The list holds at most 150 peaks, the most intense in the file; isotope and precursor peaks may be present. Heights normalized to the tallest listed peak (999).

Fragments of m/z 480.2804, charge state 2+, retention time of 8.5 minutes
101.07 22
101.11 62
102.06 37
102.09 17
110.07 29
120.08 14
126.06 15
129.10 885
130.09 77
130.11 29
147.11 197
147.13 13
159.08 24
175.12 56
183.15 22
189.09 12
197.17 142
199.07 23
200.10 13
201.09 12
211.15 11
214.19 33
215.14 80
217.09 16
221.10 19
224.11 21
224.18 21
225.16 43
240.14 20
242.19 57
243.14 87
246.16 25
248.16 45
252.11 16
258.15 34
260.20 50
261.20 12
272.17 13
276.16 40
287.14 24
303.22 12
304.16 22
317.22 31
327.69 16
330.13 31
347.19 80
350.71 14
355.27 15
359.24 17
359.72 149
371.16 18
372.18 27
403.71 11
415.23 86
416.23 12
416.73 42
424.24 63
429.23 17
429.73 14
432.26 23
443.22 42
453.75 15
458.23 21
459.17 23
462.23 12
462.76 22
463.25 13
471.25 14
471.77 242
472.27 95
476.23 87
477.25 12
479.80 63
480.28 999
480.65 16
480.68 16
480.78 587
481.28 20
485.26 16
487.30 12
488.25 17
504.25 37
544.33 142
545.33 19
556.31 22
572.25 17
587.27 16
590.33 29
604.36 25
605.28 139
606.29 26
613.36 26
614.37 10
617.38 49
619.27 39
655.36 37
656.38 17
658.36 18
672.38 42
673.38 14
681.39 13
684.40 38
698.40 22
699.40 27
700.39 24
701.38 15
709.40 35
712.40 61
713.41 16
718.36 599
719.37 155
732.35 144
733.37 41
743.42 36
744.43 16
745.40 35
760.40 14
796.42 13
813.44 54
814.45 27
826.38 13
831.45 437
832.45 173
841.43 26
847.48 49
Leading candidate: KIIEEAEK
Confidence in the match: good, 90%
Molecular formula: C42H74N10O15; Theoretical neutral mass: 958.5335 Da; Mass error: +13.3 ppm; Backbone bonds with an ion: 7 of 7; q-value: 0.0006; Neutral mass: 958.546 Da; Residues whose order the peaks leave open: none
Peak annotations: 101.11 = a1, 102.06 = E immonium, 129.10 = y1-H2O, 130.09 = y1-NH3, 130.11 = y1-H2O 13C, 147.11 = y1, 201.09 = int(EA), 214.19 = a2, 215.14 = int(IE-CO), 224.18 = b2-H2O, 225.16 = b2-NH3, 242.19 = b2, 243.14 = int(IE), 258.15 = y2-H2O, 276.16 = y2, 330.13 = int(EEA), 347.19 = y3, 355.27 = b3, 372.18 = int(IEE), 416.23 = y7++, 458.23 = y4-H2O, 459.17 = int(EEAE), 471.77 = p-NH3++, 472.27 = p-NH3++ 13C, 476.23 = y4, 485.26 = int(IIEE), 587.27 = y5-H2O, 605.28 = y5, 606.29 = y5 13C, 613.36 = b5, 684.40 = b6, 718.36 = y6, 719.37 = y6 13C, 796.42 = b7-NH3, 813.44 = b7, 831.45 = y7, 832.45 = y7 13C

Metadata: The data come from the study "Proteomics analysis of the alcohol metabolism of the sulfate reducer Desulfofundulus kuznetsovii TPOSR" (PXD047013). The sample analysed here came from Desulfofundulus sp. TPOSR. Sample details: strain: TPOSR (DSM 110707); genome: GCF_011393055.1; material: cells; treatment: methanol (20 mM) as electron donor; time: mid-exponential phase. The proteins underwent trypsin digestion. Mass spectrometer Orbitrap Exploris 480, fragmentation HCD.